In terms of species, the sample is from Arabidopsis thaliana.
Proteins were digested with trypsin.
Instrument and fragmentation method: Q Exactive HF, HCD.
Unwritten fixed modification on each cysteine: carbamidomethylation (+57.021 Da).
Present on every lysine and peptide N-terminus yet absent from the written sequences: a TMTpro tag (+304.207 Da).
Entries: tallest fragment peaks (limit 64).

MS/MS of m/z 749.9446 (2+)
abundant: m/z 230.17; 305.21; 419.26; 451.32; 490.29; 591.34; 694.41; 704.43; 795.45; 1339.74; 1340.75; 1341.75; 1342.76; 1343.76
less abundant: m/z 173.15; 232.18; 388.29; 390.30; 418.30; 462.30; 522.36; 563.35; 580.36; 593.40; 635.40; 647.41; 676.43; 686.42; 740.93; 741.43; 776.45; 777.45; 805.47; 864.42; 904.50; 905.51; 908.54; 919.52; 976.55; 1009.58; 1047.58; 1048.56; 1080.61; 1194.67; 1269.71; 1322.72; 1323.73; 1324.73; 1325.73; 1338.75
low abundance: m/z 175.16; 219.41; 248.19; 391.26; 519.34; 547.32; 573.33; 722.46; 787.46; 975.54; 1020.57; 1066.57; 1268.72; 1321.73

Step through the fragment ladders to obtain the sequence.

The precursor has m/z 749.9446 and charge 2+, which gives a neutral mass of 1497.875 Da.

We read the y series from the C-terminus, starting from water plus a proton (19.018):
y1 451.32: +432.30 = K(+304.21)
y2 580.36: +129.04 = E
y3 694.41: +114.05 = N
y4 795.45: +101.04 = T
y5 908.54: +113.09 = L/I
y6 1009.58: +101.04 = T
y7 1080.61: +71.03 = A
End of the y ladder to MH+: 418.27 = N with the terminal +304.21

We read the b series from the N-terminus, starting from a proton (1.007):
b1 419.26: +418.25 = N with the terminal +304.21
b2 490.29: +71.03 = A
b3 591.34: +101.05 = T
b4 704.43: +113.09 = L/I
b5 805.47: +101.04 = T
b6 919.52: +114.05 = N
b7 1048.56: +129.04 = E
MH+ - H2O - last b ion: 432.31 = K(+304.21)

Record: peptide NATLTNEK, matched; mass 1497.865 Da, calculated. Telling L from I takes more than these masses.

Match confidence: fairly confident
Fragment annotation: 305.21 (tag ion); 391.26 (a1); 419.26 (b1); 451.32 (y1); 462.30 (a2); 490.29 (b2); 563.35 (a3); 573.33 (b3-H2O); 580.36 (y2); 591.34 (b3); 676.43 (a4); 686.42 (b4-H2O); 694.41 (y3); 704.43 (b4); 740.93 (precursor-H2O(2+)); 741.43 (precursor-NH3(2+)); 777.45 (y4-H2O); 787.46 (b5-H2O); 795.45 (y4); 805.47 (b5); 908.54 (y5); 919.52 (b6); 1009.58 (y6); 1020.57 (a7); 1048.56 (b7); 1080.61 (y7)